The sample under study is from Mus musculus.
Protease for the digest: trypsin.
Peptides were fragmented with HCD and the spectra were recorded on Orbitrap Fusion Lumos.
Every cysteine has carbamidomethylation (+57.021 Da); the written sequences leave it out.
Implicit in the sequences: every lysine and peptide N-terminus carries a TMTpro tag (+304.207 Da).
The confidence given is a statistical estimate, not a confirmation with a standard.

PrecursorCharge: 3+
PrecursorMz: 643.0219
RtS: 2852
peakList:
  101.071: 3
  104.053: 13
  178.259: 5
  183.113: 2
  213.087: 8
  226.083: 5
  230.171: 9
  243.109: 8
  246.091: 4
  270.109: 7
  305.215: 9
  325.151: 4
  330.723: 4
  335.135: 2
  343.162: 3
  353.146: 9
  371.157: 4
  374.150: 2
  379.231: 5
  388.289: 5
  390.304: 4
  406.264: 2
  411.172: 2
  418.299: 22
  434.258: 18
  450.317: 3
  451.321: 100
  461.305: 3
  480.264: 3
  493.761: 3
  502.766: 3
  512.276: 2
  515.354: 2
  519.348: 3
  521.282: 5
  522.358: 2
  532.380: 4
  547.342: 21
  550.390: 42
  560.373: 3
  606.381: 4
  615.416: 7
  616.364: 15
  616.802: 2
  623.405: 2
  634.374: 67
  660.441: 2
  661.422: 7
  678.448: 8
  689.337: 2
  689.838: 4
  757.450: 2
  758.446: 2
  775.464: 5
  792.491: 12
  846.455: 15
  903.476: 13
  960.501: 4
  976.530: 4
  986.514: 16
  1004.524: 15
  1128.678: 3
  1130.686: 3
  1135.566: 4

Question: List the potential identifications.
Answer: ELSPDGTMNQVK
Confidence: very strong

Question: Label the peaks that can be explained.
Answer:
| m/z | ion |
|---|---|
| 101.071 | imm Q |
| 104.053 | imm M |
| 213.087 | int(PD) |
| 243.109 | int(NQ) |
| 246.091 | int(MN) |
| 270.109 | int(PDG) |
| 305.215 | intact tag |
| 371.157 | int(PDGT) |
| 374.150 | int(MNQ) |
| 406.264 | a1 |
| 434.258 | b1 |
| 451.321 | y1 |
| 519.348 | a2 |
| 532.380 | y2-H2O |
| 547.342 | b2 |
| 550.390 | y2 |
| 606.381 | a3 |
| 616.364 | b3-H2O |
| 634.374 | b3 |
| 660.441 | y3-H2O |
| 661.422 | y3-NH3 |
| 678.448 | y3 |
| 775.464 | y4-NH3 |
| 792.491 | y4 |
| 846.455 | b5 |
| 903.476 | b6 |
| 976.530 | a7 |
| 986.514 | b7-H2O |
| 1004.524 | b7 |
| 1135.566 | b8 |